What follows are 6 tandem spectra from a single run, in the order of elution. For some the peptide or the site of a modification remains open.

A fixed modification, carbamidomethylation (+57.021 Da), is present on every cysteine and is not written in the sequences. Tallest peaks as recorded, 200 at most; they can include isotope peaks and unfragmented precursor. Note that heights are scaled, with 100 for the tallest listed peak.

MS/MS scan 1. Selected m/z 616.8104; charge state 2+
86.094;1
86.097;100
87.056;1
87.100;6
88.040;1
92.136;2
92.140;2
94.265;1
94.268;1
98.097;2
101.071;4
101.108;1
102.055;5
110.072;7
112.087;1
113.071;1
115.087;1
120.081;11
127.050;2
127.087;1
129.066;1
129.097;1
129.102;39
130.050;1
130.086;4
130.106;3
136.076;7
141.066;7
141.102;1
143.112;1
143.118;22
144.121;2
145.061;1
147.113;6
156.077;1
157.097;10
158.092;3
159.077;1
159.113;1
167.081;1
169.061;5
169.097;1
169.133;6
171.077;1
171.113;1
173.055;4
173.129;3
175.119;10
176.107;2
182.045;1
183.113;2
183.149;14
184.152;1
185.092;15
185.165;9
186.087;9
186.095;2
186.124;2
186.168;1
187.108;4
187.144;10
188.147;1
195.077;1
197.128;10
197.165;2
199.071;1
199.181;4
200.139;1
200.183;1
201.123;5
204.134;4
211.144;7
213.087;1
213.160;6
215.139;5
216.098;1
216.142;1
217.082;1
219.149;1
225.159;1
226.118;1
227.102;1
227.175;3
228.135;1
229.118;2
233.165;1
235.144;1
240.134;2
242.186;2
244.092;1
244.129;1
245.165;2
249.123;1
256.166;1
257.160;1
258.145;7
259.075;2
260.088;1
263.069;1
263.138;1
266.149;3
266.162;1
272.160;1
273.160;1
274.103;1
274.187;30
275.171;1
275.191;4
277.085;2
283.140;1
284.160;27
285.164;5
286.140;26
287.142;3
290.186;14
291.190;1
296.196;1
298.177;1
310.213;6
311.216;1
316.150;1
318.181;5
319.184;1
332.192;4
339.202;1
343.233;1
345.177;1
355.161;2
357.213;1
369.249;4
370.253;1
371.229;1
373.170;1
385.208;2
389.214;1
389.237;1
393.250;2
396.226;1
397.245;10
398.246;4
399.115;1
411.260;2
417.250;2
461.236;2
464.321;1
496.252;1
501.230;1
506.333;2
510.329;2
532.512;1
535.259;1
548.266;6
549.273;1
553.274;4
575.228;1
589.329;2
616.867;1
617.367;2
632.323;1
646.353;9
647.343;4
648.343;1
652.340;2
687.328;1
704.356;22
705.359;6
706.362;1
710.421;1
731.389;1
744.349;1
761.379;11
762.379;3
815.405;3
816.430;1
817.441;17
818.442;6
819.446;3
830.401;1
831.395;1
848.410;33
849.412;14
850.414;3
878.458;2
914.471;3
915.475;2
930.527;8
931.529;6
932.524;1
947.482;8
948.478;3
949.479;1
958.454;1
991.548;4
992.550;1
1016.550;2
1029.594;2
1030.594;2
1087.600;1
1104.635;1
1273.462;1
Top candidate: unidentified
Measured neutral mass: 1231.606 Da

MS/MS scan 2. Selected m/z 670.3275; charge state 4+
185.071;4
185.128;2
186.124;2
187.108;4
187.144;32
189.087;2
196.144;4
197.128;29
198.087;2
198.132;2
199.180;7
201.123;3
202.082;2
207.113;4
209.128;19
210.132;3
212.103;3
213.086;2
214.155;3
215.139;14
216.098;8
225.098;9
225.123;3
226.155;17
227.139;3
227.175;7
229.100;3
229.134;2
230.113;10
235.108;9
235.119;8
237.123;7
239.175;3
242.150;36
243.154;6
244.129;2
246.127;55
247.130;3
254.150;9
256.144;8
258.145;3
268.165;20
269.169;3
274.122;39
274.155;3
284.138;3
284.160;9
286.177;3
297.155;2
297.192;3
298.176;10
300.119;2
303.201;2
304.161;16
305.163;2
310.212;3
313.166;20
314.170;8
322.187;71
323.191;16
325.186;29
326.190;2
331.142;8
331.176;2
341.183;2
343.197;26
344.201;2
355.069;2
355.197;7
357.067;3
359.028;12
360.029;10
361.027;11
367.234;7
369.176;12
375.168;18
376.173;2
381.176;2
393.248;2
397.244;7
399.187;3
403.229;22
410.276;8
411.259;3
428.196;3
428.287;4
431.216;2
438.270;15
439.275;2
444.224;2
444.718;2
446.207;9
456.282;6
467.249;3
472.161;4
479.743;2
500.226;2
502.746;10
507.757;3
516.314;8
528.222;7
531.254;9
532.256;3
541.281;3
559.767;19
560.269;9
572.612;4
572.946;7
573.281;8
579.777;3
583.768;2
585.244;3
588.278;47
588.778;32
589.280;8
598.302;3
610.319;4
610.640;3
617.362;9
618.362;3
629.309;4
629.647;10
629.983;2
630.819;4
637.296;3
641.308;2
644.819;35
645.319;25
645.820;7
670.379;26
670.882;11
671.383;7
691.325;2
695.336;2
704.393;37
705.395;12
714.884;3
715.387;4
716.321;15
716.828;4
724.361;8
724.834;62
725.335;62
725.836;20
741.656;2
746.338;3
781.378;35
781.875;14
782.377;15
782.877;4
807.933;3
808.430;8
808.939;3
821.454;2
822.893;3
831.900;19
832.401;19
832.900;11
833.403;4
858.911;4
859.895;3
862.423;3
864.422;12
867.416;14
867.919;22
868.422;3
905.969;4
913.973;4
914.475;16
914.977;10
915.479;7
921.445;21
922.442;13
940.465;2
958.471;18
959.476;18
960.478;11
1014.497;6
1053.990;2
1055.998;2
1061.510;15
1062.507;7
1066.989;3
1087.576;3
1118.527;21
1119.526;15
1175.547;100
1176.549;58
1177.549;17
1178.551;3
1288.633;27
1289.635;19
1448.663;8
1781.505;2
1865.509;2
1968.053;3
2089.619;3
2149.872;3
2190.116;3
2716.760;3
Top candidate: no peptide assigned
Measured neutral mass: 2677.281 Da

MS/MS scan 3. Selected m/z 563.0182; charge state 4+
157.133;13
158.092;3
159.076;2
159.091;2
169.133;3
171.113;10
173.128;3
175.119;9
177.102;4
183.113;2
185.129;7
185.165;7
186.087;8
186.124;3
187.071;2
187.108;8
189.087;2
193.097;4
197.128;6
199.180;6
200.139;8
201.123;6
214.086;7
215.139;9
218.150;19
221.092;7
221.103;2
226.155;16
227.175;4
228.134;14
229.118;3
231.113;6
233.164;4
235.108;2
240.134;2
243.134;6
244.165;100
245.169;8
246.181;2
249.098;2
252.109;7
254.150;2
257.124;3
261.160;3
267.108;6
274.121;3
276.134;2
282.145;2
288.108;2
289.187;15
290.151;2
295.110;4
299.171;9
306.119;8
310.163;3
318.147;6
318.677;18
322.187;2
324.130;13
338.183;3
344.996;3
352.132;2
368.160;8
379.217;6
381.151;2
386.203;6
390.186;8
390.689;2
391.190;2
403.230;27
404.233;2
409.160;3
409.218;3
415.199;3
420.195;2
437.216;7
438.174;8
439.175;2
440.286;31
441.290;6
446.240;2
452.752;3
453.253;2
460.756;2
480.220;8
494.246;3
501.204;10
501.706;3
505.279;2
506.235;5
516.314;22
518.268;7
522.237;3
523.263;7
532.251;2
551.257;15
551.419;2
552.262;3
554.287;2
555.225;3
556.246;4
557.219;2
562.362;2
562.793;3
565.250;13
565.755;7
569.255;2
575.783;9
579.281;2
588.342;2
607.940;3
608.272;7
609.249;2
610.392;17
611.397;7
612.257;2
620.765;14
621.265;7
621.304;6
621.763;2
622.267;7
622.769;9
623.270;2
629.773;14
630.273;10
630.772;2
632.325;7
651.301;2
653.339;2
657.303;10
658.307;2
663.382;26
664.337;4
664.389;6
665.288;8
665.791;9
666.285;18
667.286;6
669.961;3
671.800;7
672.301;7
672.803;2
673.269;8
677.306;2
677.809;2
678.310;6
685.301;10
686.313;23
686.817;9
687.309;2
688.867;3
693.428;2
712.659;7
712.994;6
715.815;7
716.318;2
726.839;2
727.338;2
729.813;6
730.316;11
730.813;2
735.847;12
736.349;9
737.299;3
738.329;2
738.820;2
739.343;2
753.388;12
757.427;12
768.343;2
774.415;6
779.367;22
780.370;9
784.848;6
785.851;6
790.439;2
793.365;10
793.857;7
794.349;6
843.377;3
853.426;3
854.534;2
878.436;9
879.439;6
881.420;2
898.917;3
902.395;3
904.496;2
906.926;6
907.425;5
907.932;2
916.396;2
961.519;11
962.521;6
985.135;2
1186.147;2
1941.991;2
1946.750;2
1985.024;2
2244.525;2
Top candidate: no reliable match
Measured neutral mass: 2248.044 Da
A peptide near this m/z would explain some peaks: YGFM(+15.99)GIPVPK (2+, m/z 562.80): 221.092 is b2 | 244.165 is y2 | 368.160 is b3 | 440.286 is y4 | 610.392 is y6 | 685.301 is b6 | 757.427 is y7 | 881.420 is b8 | 904.496 is y8 | 961.519 is y9

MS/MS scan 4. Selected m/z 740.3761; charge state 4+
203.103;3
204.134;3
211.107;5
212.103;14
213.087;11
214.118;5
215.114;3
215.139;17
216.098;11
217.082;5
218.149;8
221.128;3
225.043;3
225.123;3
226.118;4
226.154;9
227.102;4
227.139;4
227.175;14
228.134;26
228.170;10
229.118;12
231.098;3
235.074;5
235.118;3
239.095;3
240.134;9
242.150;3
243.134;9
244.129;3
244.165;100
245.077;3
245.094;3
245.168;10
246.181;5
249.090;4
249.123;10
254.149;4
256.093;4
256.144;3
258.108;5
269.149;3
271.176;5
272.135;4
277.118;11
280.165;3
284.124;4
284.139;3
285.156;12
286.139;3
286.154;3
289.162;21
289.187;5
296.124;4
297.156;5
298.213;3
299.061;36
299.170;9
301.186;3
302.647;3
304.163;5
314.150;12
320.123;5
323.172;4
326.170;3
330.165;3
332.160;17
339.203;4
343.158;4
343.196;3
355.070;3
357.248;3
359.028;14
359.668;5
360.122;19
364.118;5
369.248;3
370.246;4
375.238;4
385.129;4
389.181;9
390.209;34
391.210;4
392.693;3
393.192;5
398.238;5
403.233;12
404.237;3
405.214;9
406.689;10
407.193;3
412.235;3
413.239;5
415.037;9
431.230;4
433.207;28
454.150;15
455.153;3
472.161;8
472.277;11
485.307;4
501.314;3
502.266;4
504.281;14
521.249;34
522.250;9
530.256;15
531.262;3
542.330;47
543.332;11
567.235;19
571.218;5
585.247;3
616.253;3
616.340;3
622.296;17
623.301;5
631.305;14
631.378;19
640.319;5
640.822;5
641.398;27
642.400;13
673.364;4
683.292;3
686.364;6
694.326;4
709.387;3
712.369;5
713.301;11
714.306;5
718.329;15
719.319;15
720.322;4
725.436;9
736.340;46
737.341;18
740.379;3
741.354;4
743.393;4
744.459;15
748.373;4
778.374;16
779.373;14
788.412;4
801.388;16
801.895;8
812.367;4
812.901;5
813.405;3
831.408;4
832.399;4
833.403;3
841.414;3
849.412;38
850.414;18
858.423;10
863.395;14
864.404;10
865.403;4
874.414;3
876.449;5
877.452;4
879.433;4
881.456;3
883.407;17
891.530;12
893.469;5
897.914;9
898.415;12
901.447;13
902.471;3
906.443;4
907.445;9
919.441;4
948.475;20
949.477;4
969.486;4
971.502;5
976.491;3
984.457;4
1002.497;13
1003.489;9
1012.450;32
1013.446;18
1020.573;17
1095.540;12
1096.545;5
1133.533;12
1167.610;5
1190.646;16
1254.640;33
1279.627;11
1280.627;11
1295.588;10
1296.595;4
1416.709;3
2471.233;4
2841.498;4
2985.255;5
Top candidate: M(+15.99)TVHNNVAEPWKVTLVDTGLNTMTGGR selected as M+1 [90%]
Measured neutral mass: 2957.475 Da (M+1 peak)
Peaks accounted for: 215.114 is y2-NH3 | 216.098 is int TGG | 249.090 is b2 | 272.135 is y3-NH3 | 285.156 is int NVA | 289.162 is y3 | 302.647 is y6-H2O^2 | 359.668 is y7-H2O^2 | 390.209 is y4 | 391.210 is y4 iso1 | 406.689 is b7^2 | 407.193 is b7^2 iso1 | 412.235 is int PWK | 433.207 is b8-H2O^2 | 521.249 is y5 | 522.250 is y5 iso1 | 622.296 is y6 | 623.301 is y6 iso1 | 713.301 is b6 | 714.306 is b6 iso1 | 718.329 is y7-H2O | 719.319 is y7-NH3 | 720.322 is y7-NH3 iso1 | 725.436 is int PWKVTL | 736.340 is y7 | 737.341 is y7 iso1 | 748.373 is b7-CH4SO | 812.367 is b7 | 831.408 is y8-H2O | 832.399 is y8-NH3 | 833.403 is y8-NH3 iso1 | 883.407 is b8 | 906.443 is y9 | 907.445 is y9 iso1 | 984.457 is a9 | 1012.450 is b9 | 1013.446 is b9 iso1 | 1295.588 is b11 | 1296.595 is b11 iso1

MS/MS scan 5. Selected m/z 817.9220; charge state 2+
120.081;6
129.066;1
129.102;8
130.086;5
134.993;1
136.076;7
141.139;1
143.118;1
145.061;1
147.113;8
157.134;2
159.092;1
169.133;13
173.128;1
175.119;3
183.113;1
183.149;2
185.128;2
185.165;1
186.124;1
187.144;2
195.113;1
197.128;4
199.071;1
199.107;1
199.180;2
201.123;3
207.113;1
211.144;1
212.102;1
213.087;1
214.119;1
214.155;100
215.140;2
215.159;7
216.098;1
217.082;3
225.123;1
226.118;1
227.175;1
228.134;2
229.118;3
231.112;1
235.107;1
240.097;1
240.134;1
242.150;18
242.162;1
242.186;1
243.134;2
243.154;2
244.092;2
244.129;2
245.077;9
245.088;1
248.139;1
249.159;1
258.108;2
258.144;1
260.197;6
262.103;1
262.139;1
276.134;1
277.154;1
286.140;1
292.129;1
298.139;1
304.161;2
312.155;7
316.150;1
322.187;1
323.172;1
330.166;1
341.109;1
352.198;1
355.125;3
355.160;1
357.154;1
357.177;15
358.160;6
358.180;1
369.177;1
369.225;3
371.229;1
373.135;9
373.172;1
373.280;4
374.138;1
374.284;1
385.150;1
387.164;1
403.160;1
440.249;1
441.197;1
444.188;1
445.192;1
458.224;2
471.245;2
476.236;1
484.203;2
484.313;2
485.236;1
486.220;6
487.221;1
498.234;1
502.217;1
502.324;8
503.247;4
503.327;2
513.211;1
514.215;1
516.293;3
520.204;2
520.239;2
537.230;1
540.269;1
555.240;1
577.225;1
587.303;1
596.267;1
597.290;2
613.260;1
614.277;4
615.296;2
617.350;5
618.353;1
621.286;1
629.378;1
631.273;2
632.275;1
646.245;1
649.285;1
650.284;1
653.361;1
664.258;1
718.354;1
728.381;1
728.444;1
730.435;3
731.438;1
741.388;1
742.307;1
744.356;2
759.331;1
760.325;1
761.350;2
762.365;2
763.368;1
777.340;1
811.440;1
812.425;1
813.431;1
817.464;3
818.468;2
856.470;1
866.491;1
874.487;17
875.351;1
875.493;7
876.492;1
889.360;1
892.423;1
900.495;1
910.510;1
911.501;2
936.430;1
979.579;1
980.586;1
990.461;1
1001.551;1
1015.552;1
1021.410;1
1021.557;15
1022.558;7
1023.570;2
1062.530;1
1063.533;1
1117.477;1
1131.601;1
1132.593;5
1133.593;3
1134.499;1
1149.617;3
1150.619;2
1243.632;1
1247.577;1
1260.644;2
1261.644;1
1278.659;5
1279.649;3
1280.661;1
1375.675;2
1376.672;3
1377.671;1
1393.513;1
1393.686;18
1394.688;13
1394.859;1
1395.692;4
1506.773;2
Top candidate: QIDYINKQDEQLK [50%]
Measured neutral mass: 1633.829 Da
Peaks accounted for: 129.102 is y1-H2O | 130.086 is y1-NH3 | 136.076 is imm(Y) | 147.113 is y1 | 201.123 is int ID-CO | 214.155 is a2 | 215.159 is a2 iso1 | 216.098 is int QD-CO | 217.082 is int DE-CO | 225.123 is b2-NH3 | 228.134 is int IN | 229.118 is int ID | 240.097 is int EQ-H2O | 242.150 is b2 | 242.186 is y2-H2O | 244.092 is int QD | 245.077 is int DE | 249.159 is int YI-CO | 258.108 is int EQ | 260.197 is y2 | 277.154 is int YI | 355.125 is int QDE-H2O | 357.177 is b3 | 358.180 is b3 iso1 | 371.229 is y3-NH3 | 373.135 is int QDE | 374.138 is int QDE iso1 | 486.220 is int DEQL | 487.221 is int DEQL iso1 | 520.239 is b4 | 615.296 is y5-NH3 | 1278.659 is y10 | 1376.672 is y11-NH3 | 1377.671 is y11-NH3 iso1 | 1393.686 is y11 | 1394.688 is y11 iso1 | 1395.692 is y11 iso2 | 1506.773 is y12

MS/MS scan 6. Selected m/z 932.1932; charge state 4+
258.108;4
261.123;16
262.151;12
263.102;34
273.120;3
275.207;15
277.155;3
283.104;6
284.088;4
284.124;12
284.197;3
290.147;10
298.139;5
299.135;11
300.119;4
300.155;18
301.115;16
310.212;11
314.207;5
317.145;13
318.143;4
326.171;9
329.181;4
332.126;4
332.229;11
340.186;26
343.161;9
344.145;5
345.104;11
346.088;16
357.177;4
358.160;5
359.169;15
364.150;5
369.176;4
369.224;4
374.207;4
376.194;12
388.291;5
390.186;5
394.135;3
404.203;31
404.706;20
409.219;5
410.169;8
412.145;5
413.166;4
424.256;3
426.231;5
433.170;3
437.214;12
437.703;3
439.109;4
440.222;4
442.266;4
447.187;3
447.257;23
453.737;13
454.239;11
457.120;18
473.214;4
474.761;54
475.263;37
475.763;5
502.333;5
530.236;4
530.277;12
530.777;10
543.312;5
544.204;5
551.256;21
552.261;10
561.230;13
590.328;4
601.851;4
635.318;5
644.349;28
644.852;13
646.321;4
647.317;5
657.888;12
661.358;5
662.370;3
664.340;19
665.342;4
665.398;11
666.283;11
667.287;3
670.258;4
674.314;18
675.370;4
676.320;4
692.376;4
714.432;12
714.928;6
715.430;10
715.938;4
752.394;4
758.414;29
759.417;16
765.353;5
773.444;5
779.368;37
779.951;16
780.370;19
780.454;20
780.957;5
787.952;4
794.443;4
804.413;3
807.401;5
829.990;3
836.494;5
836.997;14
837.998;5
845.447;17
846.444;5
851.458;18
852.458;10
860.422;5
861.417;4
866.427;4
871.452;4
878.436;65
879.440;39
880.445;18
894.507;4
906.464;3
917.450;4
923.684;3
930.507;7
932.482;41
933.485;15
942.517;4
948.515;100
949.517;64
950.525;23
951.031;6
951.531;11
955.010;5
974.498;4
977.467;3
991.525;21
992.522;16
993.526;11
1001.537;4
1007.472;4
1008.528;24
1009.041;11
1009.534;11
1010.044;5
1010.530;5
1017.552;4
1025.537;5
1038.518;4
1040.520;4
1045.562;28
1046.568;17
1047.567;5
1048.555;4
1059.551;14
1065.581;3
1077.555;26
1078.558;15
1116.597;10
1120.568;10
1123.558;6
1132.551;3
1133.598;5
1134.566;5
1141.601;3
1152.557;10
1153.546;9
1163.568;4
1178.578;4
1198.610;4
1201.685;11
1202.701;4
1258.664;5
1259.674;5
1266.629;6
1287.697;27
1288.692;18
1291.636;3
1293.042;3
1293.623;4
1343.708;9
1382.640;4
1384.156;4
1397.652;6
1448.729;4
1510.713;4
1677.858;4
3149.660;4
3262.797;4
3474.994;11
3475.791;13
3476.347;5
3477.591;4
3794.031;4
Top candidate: unassigned
Measured neutral mass: 3724.744 Da

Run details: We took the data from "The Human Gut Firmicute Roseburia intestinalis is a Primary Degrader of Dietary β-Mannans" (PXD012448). Species of origin: Roseburia intestinalis L1-82. The sample: strain: L1-82; genome: PRJNA30005; medium: YCFA with 0.5% acetylated galactoglucomannan; time: mid-exponential phase. enzyme=trypsin. Measured on Q Exactive (HCD).